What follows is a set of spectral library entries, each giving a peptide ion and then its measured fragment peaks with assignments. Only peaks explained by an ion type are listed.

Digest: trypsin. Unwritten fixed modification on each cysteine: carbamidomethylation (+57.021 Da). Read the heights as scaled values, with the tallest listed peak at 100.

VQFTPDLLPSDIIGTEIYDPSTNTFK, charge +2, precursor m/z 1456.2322
120.08:4 "imm(F)"
211.11:5 "b2-NH3"
213.09:12 "internal PD"
228.13:38 "b2"
249.12:9 "internal FT"
276.13:4 "internal QF"
294.18:4 "y2"
300.12:4 "internal PSD"
326.17:34 "internal PDL"
359.17:5 "internal QFT-H2O"
375.20:20 "b3"
377.18:5 "internal QFT"
411.26:9 "internal LLPS"
413.20:7 "internal LPSD"
427.22:5 "internal TPDL"
439.25:18 "internal PDLL"
458.24:5 "b4-H2O"
476.25:12 "b4"
509.27:4 "y4"
526.29:10 "internal PSDII"
610.32:3 "y5"
697.35:4 "y6"
776.39:4 "y7-H2O"
777.38:5 "y7-NH3"
783.40:7 "b7-H2O"
794.40:100 "y7"
801.41:7 "b7"
886.50:4 "a8"
896.48:15 "b8-H2O"
909.43:16 "y8"
914.50:14 "b8"
999.48:3 "y18^2"
1072.49:14 "y9"
1185.57:10 "y10"
1314.62:5 "y11"
1415.66:4 "y12"
1472.69:23 "y13"
1585.77:7 "y14"
1997.97:21 "y18"
Conf.: very strong